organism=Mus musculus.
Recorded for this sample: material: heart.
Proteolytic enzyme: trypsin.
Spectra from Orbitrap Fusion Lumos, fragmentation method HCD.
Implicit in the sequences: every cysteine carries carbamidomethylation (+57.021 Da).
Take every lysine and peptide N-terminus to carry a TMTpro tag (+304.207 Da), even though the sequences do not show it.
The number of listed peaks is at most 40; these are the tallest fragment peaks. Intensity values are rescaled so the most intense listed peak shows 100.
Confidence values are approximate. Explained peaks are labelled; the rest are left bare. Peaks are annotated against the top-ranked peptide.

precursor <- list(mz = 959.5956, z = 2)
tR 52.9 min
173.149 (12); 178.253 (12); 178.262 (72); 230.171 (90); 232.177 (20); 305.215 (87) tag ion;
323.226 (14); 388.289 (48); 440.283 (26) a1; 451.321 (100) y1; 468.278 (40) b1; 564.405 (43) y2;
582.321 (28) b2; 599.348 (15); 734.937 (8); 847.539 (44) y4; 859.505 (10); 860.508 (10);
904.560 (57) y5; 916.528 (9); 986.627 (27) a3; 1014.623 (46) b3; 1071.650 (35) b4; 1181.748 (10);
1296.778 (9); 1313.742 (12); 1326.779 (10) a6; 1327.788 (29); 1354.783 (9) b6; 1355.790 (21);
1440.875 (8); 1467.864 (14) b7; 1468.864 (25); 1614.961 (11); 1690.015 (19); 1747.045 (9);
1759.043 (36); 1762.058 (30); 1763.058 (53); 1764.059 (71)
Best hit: YNKGPWLK
Conf.: 0.99
Formula: C73[13C]21H147N15[15N]6O20; Theoretical neutral mass: 1917.1658 Da; Precursor mass error: +5.7 ppm; Explained intensity: 46%; From protein: NADH dehydrogenase [ubiquinone] 1 alpha subcomplex subunit 10, mitochondrial (Ndufa10, Q99LC3); Position in protein: 278-285; Residues the ladder does not order: P5-W6